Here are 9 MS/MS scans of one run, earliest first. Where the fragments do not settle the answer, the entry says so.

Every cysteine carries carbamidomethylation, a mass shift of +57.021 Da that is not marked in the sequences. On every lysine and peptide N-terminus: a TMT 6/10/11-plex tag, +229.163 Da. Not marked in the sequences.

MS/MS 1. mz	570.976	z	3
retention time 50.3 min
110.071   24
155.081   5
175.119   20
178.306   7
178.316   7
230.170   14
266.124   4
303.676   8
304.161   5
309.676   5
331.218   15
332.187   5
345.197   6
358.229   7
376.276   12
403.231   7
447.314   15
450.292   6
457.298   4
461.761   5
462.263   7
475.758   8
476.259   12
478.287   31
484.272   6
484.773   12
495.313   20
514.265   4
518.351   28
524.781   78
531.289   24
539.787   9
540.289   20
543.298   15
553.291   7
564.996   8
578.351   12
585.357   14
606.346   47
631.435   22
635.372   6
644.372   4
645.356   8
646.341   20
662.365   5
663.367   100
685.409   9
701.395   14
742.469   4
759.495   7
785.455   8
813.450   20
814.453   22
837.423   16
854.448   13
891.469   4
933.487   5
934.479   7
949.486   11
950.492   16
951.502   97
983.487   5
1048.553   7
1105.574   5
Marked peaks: 110.071 = immonium H, 155.081 = internal GP, 175.119 = y1, 230.170 = cleaved tag, 304.161 = y2, 331.218 = b1, 403.231 = y3, 450.292 = a2, 476.259 = y8++, 478.287 = b2, 514.265 = y4-NH3, 524.781 = y9++, 531.289 = y4, 553.291 = y10++, 578.351 = a3, 606.346 = b3, 635.372 = a4, 644.372 = y5, 645.356 = b4-H2O, 646.341 = b4-NH3, 663.367 = b4, 701.395 = y6, 837.423 = y7-NH3, 854.448 = y7, 933.487 = y8-H2O, 934.479 = y8-NH3, 951.502 = y8, 1048.553 = y9, 1105.574 = y10
Match: TFQGPPH[Oxidation]GIQVER, good, 90%
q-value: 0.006

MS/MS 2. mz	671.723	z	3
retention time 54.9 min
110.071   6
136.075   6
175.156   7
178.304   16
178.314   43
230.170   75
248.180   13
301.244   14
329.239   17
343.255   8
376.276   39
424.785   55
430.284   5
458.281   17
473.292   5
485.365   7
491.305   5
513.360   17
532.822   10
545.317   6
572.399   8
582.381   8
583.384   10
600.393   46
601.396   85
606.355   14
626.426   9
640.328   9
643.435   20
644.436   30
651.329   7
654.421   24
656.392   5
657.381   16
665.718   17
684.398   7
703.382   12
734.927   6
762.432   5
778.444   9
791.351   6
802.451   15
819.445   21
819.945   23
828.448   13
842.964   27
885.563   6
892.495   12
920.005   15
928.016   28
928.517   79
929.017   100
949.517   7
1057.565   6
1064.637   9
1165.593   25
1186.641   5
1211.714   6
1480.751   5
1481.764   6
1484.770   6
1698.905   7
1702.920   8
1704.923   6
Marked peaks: 230.170 = cleaved tag, 301.244 = a1, 329.239 = b1, 376.276 = y1, 424.785 = y3++, 430.284 = a2, 458.281 = b2, 473.292 = y2-H2O, 491.305 = y2, 532.822 = y5++, 545.317 = b3, 606.355 = y6++, 665.718 = parent-H2O+++, 684.398 = y8++, 703.382 = b5, 734.927 = y9++, 778.444 = y10++, 802.451 = b6, 819.445 = b11++, 819.945 = b11++ isotope, 842.964 = y11++, 949.517 = b7, 1064.637 = y5, 1165.593 = b9, 1211.714 = y6
Match: VESTGVFTDKDK, firm, 99%
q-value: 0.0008 | Cleavage: one end was not made by the enzyme

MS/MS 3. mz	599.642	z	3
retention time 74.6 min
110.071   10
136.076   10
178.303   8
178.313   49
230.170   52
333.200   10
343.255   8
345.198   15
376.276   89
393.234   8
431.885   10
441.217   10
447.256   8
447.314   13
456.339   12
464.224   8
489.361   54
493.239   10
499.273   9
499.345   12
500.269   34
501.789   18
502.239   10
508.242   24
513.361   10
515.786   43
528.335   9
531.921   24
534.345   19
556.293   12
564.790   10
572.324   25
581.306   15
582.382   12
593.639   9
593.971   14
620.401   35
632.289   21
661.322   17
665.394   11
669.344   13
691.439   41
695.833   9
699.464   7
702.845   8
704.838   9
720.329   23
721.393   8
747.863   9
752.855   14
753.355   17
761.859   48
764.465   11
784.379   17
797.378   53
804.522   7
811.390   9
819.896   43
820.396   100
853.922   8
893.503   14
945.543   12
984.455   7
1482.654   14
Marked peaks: 136.076 = immonium Y, 230.170 = cleaved tag, 376.276 = y1, 393.234 = b1, 500.269 = y7++, 534.345 = y3, 564.790 = y8++, 593.639 = parent-H2O+++, 593.971 = parent-NH3+++, 669.344 = b3, 702.845 = y10++
Match: YFEEISQDTGK with a sodium ion in place of a proton (+21.982 Da) (unlocalised), good, 90%

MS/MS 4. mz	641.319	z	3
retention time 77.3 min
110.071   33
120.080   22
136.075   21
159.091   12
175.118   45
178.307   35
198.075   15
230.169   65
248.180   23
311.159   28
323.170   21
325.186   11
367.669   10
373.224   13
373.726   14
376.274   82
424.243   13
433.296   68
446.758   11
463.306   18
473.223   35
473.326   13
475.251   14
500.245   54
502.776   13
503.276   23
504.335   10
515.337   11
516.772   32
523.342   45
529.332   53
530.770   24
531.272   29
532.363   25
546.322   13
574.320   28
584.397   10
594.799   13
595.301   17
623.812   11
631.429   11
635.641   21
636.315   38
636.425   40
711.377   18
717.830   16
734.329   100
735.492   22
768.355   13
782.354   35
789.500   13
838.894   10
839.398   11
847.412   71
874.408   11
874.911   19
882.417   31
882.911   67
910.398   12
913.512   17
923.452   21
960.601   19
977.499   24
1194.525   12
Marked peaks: 110.071 = immonium H, 120.080 = immonium F, 175.118 = y1, 230.169 = cleaved tag, 473.223 = b6++, 475.251 = b2, 546.322 = a3, 574.320 = b3, 635.641 = parent-NH3+++, 711.377 = b4, 717.830 = b10++, 782.354 = b11++, 838.894 = b12++, 839.398 = b12++ isotope, 874.408 = b13++, 874.911 = b13++ isotope, 977.499 = y8, 1194.525 = y10-NH3
Match: MNVHPDVNFEELAR with a sodium ion in place of a proton (+21.982 Da) (unlocalised), good, 90%

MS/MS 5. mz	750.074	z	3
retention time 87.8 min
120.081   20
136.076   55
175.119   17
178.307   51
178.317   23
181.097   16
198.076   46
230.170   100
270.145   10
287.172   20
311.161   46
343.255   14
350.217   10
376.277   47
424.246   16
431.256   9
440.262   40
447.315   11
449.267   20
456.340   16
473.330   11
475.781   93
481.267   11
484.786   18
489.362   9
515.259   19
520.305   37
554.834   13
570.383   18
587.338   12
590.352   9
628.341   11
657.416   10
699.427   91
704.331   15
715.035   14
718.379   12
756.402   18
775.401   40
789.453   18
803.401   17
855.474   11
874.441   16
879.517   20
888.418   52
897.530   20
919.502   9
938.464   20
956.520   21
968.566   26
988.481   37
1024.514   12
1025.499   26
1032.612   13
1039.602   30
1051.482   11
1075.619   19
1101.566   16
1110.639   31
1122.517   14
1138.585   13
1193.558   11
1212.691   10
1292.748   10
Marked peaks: 136.076 = immonium Y, 230.170 = cleaved tag, 270.145 = internal PTA, 343.255 = b1, 376.277 = y1, 456.340 = b2, 570.383 = b3, 587.338 = y3, 699.427 = b4, 718.379 = y4, 775.401 = y5, 879.517 = b6-H2O, 897.530 = b6, 938.464 = y6, 968.566 = b7, 1025.499 = y7, 1039.602 = b8, 1110.639 = b9, 1138.585 = y8, 1292.748 = b11-H2O
Match: IINEPTAAALSYGMNN[Ammonia-loss]K, speculative, 35% or IINEPTAAALSYGMN[Ammonia-loss]NK, speculative, 35% or another sequence or form, speculative, 30%
Same sequence; the site is what is uncertain.

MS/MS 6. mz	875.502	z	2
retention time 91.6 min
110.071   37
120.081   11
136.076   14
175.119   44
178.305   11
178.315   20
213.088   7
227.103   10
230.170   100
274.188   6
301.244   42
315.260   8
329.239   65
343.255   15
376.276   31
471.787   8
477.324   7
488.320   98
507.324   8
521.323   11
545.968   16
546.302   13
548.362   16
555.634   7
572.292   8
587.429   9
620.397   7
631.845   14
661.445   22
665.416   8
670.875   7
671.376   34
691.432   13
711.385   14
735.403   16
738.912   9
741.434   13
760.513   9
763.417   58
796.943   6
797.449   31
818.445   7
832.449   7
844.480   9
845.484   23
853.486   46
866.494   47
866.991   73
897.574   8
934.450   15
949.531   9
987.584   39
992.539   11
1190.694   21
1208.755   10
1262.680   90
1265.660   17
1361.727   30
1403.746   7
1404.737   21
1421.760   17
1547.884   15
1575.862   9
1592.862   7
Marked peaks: 175.119 = y1, 230.170 = cleaved tag, 274.188 = y2, 301.244 = a1, 329.239 = b1, 488.320 = y4, 711.385 = y13++, 763.417 = b5, 844.480 = b6-H2O, 866.494 = parent-H2O++, 866.991 = parent-NH3++, 987.584 = y9, 1262.680 = b10, 1403.746 = y13-H2O, 1404.737 = y13-NH3, 1421.760 = y13
Match: VPTVDVSVVDLTVR with a sodium ion in place of a proton (+21.982 Da); the site is not settled, tentative, 40% or another sequence or form, tentative, 60%

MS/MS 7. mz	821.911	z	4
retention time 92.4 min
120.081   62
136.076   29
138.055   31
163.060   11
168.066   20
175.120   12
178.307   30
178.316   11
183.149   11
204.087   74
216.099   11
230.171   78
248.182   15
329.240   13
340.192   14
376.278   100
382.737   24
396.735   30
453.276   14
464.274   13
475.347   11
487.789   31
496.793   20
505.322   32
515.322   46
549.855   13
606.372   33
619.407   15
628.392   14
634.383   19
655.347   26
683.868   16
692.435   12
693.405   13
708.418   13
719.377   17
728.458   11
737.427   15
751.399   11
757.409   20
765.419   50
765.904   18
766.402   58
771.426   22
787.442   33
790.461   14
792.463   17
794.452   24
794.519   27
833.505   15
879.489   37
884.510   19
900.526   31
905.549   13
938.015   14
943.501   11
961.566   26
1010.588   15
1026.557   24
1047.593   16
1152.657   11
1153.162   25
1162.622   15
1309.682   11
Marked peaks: 120.081 = immonium F, 230.171 = cleaved tag, 340.192 = b5++, 376.278 = y1, 396.735 = b6++, 453.276 = b7++, 487.789 = b8-H2O++, 496.793 = b8++, 505.322 = y2, 606.372 = y3, 655.347 = b11++, 719.377 = b13++, 766.402 = y4, 792.463 = b6, 879.489 = y5, 905.549 = b7, 1026.557 = y6, 1309.682 = b11
Match: HTGPGILSMAN[Deamidated]AGANTNGSQFFICTEK at M+2, good, 90%

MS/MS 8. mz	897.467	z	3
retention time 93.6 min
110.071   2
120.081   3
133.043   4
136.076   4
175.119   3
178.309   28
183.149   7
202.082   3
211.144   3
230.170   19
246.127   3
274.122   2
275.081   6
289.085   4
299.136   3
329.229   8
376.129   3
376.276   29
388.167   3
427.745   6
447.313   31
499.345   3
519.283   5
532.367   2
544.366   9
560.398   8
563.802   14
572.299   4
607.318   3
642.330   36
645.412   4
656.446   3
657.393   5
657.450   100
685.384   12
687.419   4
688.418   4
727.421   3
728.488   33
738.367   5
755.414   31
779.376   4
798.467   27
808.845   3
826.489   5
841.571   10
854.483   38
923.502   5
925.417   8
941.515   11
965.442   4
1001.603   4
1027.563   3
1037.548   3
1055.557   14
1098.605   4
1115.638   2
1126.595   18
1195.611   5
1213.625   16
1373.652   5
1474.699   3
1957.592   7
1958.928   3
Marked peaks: 133.043 = immonium C(cam), 183.149 = internal PL-CO, 202.082 = internal SN, 211.144 = internal PL, 230.170 = cleaved tag, 246.127 = internal CL-CO, 274.122 = internal CL, 275.081 = internal NC, 329.229 = y4++, 376.129 = internal TNC, 376.276 = y1, 388.167 = internal NCL, 447.313 = y2, 560.398 = y3, 642.330 = b4, 657.450 = y4, 727.421 = a5, 728.488 = y5, 755.414 = b5, 826.489 = a6, 841.571 = y6, 854.483 = b6, 923.502 = b7-H2O, 941.515 = b7, 1001.603 = y7, 1027.563 = a8, 1037.548 = b8-H2O, 1055.557 = b8, 1098.605 = a9, 1115.638 = y8, 1126.595 = b9, 1195.611 = b10-H2O, 1213.625 = b10, 1373.652 = b11, 1474.699 = b12
Match: SD[Dehydrated]LDIVSNASCTTNCLAPLAK, speculative, 35% or SDLD[Dehydrated]IVSNASCTTNCLAPLAK, speculative, 35% or S[Dehydrated]DLDIVSNASCTTNCLAPLAK, speculative, 20%
Same sequence; the site is what is uncertain.

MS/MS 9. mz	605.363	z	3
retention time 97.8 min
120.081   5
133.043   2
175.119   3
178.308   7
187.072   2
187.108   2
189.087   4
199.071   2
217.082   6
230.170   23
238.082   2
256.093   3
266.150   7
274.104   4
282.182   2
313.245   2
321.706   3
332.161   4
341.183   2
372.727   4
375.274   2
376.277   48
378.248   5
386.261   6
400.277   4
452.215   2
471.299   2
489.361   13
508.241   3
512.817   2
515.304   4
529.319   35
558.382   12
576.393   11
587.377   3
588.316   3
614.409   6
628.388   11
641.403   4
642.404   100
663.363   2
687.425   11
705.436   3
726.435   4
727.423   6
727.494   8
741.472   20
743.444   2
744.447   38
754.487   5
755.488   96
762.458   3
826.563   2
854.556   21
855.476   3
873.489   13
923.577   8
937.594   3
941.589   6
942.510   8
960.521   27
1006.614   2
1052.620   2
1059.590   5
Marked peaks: -
Match: no reliable match

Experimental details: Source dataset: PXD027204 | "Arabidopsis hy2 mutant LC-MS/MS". Derived from Arabidopsis thaliana. The study asks how the phytochromobilin synthase gene HY2 takes part in the salt stress response of Arabidopsis. Seedlings of wild type (Col-4) and the hy2 mutant were treated with 200 mM NaCl or water (mock) for 5 h. Proteins were compared by TMT6-labelled quantitative proteomics with peptide pre-fractionation. Experimental condition: strain: Col-4; material: seedlings; genotype: wild type; medium: half-strength Murashige and Skoog, 1% sucrose, agar; fraction: 5. Protease for the digest: trypsin. Measured on Orbitrap Fusion Lumos (HCD).